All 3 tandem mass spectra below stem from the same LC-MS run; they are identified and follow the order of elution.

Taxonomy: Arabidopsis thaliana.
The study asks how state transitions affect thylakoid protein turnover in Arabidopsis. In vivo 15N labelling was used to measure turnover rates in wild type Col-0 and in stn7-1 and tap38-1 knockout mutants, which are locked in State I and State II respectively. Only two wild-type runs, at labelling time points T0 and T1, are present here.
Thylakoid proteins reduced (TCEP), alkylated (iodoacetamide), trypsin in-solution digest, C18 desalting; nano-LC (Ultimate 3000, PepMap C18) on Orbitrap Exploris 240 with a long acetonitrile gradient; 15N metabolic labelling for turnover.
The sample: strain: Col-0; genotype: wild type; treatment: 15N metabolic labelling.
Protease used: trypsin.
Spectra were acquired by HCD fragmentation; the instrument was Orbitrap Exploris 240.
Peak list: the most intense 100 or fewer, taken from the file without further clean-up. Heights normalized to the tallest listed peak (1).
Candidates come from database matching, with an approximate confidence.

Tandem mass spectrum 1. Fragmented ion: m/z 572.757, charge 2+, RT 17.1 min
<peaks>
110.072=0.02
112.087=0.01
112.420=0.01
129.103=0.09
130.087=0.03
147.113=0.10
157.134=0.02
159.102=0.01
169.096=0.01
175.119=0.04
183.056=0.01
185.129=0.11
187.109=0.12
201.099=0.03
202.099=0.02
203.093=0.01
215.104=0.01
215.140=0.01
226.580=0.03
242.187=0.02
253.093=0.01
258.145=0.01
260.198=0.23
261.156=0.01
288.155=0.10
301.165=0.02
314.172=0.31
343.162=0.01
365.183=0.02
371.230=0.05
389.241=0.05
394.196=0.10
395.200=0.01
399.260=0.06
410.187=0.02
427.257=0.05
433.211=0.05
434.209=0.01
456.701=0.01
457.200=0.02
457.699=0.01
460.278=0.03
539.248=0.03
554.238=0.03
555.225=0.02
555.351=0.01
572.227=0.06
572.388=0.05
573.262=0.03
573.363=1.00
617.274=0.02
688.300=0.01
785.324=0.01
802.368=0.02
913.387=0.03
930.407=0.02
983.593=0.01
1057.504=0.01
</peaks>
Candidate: DVQNAHDW[+31.9898]K (90%)
Source protein: Photosystem I chlorophyll a/b-binding protein 5, chloroplastic (LHCA5, Q9C639)
Protein positions: 195-203
Identified fragments: 110.072 = H immonium | 129.103 = y1-H2O | 130.087 = y1-NH3 | 147.113 = y1 | 187.109 = a2 | 215.104 = b2 | 343.162 = b3 | 365.183 = y2 | 456.701 = y7-H2O^2 | 457.200 = b4 | 617.274 = y4 | 688.300 = y5 | 785.324 = y6-NH3 | 913.387 = y7-NH3 | 930.407 = y7

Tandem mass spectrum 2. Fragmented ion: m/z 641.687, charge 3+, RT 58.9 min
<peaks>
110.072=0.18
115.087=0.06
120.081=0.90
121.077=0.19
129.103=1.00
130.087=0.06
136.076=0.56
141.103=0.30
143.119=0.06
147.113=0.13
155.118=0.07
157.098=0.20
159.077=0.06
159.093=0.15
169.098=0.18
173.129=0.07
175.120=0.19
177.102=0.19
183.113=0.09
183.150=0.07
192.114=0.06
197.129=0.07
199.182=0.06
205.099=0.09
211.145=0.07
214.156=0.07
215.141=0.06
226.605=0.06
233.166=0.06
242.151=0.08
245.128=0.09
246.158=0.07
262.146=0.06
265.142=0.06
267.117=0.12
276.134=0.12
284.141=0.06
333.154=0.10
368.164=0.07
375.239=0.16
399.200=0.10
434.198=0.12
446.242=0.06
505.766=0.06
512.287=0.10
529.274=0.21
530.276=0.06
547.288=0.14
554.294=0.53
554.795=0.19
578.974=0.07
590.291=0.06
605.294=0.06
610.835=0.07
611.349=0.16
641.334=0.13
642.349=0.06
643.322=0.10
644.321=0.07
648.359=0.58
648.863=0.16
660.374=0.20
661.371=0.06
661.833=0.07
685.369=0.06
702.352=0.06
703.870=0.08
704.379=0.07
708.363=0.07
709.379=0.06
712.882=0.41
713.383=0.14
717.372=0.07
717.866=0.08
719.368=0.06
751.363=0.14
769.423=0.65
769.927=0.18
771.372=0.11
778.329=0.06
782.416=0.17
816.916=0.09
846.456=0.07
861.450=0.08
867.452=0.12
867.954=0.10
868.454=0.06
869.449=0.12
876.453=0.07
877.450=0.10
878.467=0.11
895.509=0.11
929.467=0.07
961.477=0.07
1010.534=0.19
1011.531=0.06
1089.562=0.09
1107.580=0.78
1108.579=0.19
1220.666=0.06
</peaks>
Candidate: GVTGFQILPN[+0.9840]GNIVLHDK (95%)
Identified fragments: 110.072 = H immonium | 120.081 = F immonium | 129.103 = a2 | 130.087 = y1-NH3 | 147.113 = y1 | 157.098 = b2 | 333.154 = int. GFQ | 399.200 = y3 | 446.242 = int. GFQI | 505.766 = y9^2 | 512.287 = y4 | 554.294 = y10^2 | 554.795 = y10^2 13C | 590.291 = b6 | 610.835 = y11^2 | 611.349 = y5 | 685.369 = b7-H2O | 878.467 = y8-NH3 | 895.509 = y8 | 1010.534 = y9 | 1011.531 = y9 13C | 1089.562 = y10-H2O | 1107.580 = y10 | 1108.579 = y10 13C | 1220.666 = y11

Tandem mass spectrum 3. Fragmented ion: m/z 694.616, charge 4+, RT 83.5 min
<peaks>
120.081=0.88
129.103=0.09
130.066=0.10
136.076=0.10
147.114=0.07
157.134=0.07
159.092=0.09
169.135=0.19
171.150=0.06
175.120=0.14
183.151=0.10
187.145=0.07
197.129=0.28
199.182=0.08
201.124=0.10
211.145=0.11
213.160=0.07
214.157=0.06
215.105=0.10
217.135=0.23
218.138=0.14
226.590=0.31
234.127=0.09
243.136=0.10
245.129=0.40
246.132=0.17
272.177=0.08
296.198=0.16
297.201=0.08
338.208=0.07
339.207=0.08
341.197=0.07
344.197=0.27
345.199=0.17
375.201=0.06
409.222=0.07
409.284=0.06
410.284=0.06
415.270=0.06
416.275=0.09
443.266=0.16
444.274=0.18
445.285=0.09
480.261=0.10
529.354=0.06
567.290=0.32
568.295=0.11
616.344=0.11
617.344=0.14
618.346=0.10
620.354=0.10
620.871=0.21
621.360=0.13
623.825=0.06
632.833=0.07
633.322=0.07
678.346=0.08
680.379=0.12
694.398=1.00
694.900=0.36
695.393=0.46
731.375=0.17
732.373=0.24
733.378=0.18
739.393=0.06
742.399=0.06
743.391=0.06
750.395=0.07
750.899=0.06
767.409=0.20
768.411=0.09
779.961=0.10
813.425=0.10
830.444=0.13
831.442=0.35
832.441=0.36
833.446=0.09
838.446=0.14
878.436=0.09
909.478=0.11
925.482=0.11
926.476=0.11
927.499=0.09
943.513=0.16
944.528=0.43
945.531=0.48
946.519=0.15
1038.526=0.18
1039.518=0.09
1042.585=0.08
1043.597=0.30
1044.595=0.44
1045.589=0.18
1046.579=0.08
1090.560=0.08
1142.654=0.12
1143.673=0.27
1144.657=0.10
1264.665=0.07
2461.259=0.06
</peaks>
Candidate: VDIPRPELENTVNFLEAASLSASFR (99%)
Identified fragments: 120.081 = F immonium | 175.120 = y1 | 215.105 = b2 | 375.201 = y7-H2O^2 | 409.222 = y3 | 480.261 = y4 | 567.290 = y5 | 568.295 = y5 13C | 623.825 = b11-H2O^2 | 632.833 = b11^2 | 680.379 = y6 | 739.393 = b13^2 | 750.395 = y7-NH3 | 767.409 = y7 | 768.411 = y7 13C | 838.446 = y8 | 909.478 = y9 | 925.482 = b16-NH3^2 | 1038.526 = y10 | 1264.665 = b11